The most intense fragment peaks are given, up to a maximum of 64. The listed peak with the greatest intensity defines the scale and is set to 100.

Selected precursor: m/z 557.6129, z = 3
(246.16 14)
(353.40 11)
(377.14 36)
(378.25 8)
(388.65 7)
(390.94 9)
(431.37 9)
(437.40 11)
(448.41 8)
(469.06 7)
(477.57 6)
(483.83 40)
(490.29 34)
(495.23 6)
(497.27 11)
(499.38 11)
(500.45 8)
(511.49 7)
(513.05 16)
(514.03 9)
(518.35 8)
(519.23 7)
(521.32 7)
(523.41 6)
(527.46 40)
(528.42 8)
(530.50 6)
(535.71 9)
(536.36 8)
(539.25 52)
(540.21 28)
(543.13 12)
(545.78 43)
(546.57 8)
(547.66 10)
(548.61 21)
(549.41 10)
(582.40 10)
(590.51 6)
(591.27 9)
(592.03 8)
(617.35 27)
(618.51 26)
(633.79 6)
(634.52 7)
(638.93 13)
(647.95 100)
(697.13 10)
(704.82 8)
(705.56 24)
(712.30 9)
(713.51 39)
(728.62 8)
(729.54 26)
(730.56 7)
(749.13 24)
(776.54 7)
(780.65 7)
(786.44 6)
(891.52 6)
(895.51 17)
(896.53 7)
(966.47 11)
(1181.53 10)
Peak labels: 246.16 (y_2), 377.14 (y_3), 490.29 (y_4), 353.40 (y_6^2), 776.54 (y_7), 388.65 (y_7^2), 891.52 (y_8), 431.37 (b_4), 617.35 (b_6), 390.94 (b_7^2), 895.51 (b_8), 448.41 (b_8^2), 966.47 (b_9), 483.83 (b_9^2), 527.46 (b_10^2), 1181.53 (b_11), 591.27 (b_11^2), 647.95 (b_12^2), 713.51 (b_13^2), 749.13 (b_14^2), 437.40 (y_8-H2O^2), 582.40 (b_11-H2O^2), 638.93 (b_12-H2O^2), 378.25 (y_3+i), 896.53 (b_8+i)
Leading candidate: IM[Oxidation]GLSVYDASQLMAR - 0.99
Mods: oxidation on M2
Chemical formula: C71H119N19O23S2
Theoretical neutral mass: 1669.8168 Da
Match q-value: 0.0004
Observed mass: 1669.817 Da
Stretches of unproven order: I1-L4, S5-V6

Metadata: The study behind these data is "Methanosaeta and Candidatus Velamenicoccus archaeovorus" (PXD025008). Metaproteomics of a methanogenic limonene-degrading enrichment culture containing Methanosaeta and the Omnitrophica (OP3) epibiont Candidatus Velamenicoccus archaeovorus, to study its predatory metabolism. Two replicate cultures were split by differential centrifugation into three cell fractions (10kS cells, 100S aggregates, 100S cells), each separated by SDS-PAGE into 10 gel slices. Experimental condition: run type: fraction series; organism: Methanosaeta and Candidatus Velamenicoccus archaeovorus (enrichment culture); material: cells; medium: methanogenic medium with limonene as carbon source; fraction: gel slice 01. Proteolytic enzyme: trypsin. Instrument: LTQ Orbitrap Velos; fragmentation: CID. Fragment m/z values are accurate only to about 0.5.